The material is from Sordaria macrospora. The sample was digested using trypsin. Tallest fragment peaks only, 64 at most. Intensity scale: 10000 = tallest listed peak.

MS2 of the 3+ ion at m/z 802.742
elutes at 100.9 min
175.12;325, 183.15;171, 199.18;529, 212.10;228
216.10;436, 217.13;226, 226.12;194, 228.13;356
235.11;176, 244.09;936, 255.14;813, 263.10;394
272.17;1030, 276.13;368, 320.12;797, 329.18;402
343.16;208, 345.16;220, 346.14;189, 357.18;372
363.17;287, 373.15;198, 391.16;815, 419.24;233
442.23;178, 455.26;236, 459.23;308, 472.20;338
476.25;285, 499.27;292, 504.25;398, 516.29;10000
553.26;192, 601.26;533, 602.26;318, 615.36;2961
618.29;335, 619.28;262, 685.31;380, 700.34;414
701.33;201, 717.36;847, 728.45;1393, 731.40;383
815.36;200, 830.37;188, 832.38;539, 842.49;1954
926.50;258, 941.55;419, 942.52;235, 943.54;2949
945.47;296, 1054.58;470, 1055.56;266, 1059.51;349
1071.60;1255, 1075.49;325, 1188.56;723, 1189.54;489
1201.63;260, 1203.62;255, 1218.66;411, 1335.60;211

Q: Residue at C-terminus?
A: Arginine, symbol R.

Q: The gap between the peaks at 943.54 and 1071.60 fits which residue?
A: The match is glutamine (Q): gap 128.06, residue mass 128.06.

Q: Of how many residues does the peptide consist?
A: 21 residues in total.

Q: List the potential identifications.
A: FDGALNVDLNEFQTNLVPFPR
Assignment confidence: 0.99

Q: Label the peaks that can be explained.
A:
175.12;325 [y1], 183.15;171 [?], 199.18;529 [?], 212.10;228 [?]
216.10;436 [int TN], 217.13;226 [?], 226.12;194 [?], 228.13;356 [int LN]
235.11;176 [a2], 244.09;936 [int NE], 255.14;813 [y2-NH3], 263.10;394 [b2]
272.17;1030 [y2], 276.13;368 [int FQ], 320.12;797 [b3], 329.18;402 [int TNL]
343.16;208 [int DLN], 345.16;220 [?], 346.14;189 [?], 357.18;372 [int LNE]
363.17;287 [a4], 373.15;198 [b4-H2O], 391.16;815 [b4], 419.24;233 [y3]
442.23;178 [int LNVD], 455.26;236 [?], 459.23;308 [?], 472.20;338 [int DLNE]
476.25;285 [a5], 499.27;292 [y4-NH3], 504.25;398 [b5], 516.29;10000 [y4]
553.26;192 [?], 601.26;533 [b6-NH3], 602.26;318 [?], 615.36;2961 [y5]
618.29;335 [b6], 619.28;262 [?], 685.31;380 [?], 700.34;414 [b7-NH3]
701.33;201 [?], 717.36;847 [b7], 728.45;1393 [y6], 731.40;383 [?]
815.36;200 [b8-NH3], 830.37;188 [?], 832.38;539 [b8], 842.49;1954 [y7]
926.50;258 [y8-NH3], 941.55;419 [?], 942.52;235 [?], 943.54;2949 [y8]
945.47;296 [b9], 1054.58;470 [y9-NH3], 1055.56;266 [?], 1059.51;349 [b10]
1071.60;1255 [y9], 1075.49;325 [?], 1188.56;723 [b11], 1189.54;489 [?]
1201.63;260 [y10-NH3], 1203.62;255 [?], 1218.66;411 [y10], 1335.60;211 [?]

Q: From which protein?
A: Tubulin alpha chain (SMACR_04628, A0A8S9A4Y9), residues 245 to 265.